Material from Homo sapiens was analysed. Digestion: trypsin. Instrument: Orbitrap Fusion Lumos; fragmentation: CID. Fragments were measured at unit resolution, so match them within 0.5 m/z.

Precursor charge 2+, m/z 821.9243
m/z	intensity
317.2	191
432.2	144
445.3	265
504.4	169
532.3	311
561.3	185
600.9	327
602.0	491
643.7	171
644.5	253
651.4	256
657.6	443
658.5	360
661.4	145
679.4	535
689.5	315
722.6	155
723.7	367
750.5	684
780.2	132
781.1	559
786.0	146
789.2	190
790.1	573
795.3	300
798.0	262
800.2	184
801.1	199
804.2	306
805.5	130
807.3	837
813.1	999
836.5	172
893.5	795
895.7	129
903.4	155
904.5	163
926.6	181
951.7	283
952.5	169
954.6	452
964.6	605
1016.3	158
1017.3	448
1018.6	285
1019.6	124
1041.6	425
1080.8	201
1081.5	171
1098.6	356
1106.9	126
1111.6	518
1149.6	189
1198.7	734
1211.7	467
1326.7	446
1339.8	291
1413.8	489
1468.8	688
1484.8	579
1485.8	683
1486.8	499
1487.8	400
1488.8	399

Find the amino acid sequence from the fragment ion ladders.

The precursor, m/z 821.9243 with charge state 2+, has neutral mass 1641.834 Da.

Take water plus a proton (19.018) as the start and read the y series from the C-terminus:
y 432.2: +413.2 = residues not identified by this step
y 689.5: +257.3 = tentatively A + W, or C(+57.02) + P, or E + Q, or R + T, order unknown
y 836.5: +147.0 = F
y 893.5: +57.0 = G
y 964.6: +71.1 = A
y 1111.6: +147.0 = F
y 1198.7: +87.1 = S
y 1326.7: +128.0 = Q
Beyond the last y ion, up to the whole peptide (MH+): 316.1 = S with the terminal +229.16

b ladder as read from the N-terminus, with a proton (1.007) as the base:
b1 317.2: +316.2 = S with the terminal +229.16
b2 445.3: +128.1 = Q
b3 532.3: +87.0 = S
b4 679.4: +147.1 = F
b5 750.5: +71.1 = A
b7 954.6: +204.1 = tentatively F + G, or G + M(+15.99), order unknown
b8 1041.6: +87.0 = S
b9 1098.6: +57.0 = G
b10 1211.7: +113.1 = L/I
b11 1339.8: +128.1 = Q
b12 1468.8: +129.0 = E
End of the b ladder to MH+ - H2O: 156.0 = R

Peptide: [TMT6plex]-SQSFAGFSGLQER | calculated mass: 1641.831 Da. The mass differences alone cannot distinguish L from I.

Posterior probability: 99%
Annotated peaks: b1 317.2, y3 432.2, b2 445.3, a3 504.4, b3 532.3, a4 651.4, b4-H2O 661.4, b4 679.4, y6 689.5, b5 750.5, precursor-H2O++ 813.1, y7 836.5, y8 893.5, b7 954.6, y9 964.6, b8 1041.6, b9 1098.6, y10 1111.6, y11 1198.7, b10 1211.7, y12 1326.7, b11 1339.8, b12 1468.8